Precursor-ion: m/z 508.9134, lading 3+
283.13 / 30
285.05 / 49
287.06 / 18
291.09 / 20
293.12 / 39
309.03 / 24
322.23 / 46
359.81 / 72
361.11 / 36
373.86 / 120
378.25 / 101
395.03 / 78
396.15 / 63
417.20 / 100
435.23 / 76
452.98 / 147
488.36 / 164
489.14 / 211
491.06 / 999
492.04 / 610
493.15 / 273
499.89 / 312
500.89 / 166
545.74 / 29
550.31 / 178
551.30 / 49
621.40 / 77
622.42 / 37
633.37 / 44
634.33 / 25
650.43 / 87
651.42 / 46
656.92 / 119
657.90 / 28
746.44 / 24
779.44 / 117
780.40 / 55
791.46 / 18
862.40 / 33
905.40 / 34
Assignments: 322.23 is y2, 435.23 is y3, 550.31 is y4, 621.40 is y5, 779.44 is y7, 489.14 is b5, 746.44 is b8, 373.86 is b8(2+), 452.98 is b10(2+), 488.36 is b11(2+), 545.74 is b12(2+), 417.20 is y3-H2O, 551.30 is y4 13C, 622.42 is y5 13C, 780.40 is y7 13C
Potential peptides:
* VC(+57.02)GGDGSLTGADLFR	0.90
Modifications: carbamidomethylation on C2 | Calculated monoisotopic mass: 1523.7038 Da | Cleavages seen: 6 of 14 | Precursor neutral mass: 1523.718 Da | Order not fixed by the main ion series: V1-D5, G6-L8, T9-G10, F14-R15

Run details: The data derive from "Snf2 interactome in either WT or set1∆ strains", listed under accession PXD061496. The sample was prepared from Saccharomyces cerevisiae. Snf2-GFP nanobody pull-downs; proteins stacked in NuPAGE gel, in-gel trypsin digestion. The sample: material: Snf2-GFP affinity purification; extract: GFP nanobody pull-down, in-gel trypsin digest. The enzyme used for digestion was trypsin. Note that the instrument was Orbitrap Fusion. Fragment m/z values are accurate only to about 0.5.